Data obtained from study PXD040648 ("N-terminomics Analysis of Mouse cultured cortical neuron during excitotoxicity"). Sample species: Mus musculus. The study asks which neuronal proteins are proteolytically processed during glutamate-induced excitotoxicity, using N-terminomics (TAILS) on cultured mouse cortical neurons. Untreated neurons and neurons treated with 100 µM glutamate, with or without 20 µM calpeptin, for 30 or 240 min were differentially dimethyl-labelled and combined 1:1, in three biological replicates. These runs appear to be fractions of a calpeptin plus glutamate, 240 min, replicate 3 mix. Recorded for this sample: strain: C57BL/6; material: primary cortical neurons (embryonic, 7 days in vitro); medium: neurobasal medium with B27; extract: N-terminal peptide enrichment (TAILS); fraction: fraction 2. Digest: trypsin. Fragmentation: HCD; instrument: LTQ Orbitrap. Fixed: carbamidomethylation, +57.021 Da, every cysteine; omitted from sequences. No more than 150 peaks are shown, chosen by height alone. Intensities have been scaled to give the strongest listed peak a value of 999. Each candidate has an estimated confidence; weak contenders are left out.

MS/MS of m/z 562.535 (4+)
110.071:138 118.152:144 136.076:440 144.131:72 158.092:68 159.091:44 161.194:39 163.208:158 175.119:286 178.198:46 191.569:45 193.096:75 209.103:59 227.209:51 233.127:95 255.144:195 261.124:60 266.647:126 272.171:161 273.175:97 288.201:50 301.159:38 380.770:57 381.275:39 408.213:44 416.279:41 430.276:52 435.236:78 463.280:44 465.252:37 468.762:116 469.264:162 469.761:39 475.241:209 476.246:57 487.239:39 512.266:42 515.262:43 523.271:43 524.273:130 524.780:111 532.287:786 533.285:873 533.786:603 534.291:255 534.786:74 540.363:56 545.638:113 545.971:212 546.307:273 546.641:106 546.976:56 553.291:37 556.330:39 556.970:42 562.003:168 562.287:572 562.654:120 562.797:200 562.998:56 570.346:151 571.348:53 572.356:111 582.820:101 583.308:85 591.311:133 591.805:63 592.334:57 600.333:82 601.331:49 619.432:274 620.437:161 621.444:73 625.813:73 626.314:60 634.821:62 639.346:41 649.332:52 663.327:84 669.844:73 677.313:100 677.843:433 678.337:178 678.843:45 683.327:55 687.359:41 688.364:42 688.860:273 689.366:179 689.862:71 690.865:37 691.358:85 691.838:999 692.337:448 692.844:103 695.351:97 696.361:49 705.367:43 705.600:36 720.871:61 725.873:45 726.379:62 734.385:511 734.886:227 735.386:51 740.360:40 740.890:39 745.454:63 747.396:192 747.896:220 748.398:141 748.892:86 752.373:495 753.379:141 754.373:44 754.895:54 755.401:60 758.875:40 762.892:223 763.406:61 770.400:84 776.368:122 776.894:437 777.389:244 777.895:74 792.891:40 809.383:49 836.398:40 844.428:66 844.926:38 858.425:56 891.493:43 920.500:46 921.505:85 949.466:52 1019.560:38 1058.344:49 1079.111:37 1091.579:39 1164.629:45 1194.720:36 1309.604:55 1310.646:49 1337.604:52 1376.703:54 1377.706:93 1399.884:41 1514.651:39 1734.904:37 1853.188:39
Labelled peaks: 175.12 is y1 | 272.17 is y2 | 435.24 is y3 | 532.29 is y4 | 266.65 is y4^2 | 695.35 is y5 | 752.37 is y6 | 487.24 is b4 | 634.82 is b13^2 | 663.33 is b14^2 | 691.84 is b15^2 | 776.89 is b17^2 | 858.43 is b18^2 | 158.09 is y1-NH3 | 255.14 is y2-NH3 | 515.26 is y4-NH3 | 625.81 is b13-H2O^2 | 683.33 is b15-NH3^2 | 136.08 is Y immonium | 626.31 is b13-H2O^2+i | 692.34 is b15^2+i | 692.84 is b15^2+2i | 696.36 is y5+i | 753.38 is y6+i | 777.39 is b17^2+i | 777.90 is b17^2+2i
Putative IDs:
1) R(me2)GNMPQR(me2)GGGGGSGGIGYPYPR (30%)
Observed mass: 2246.111 Da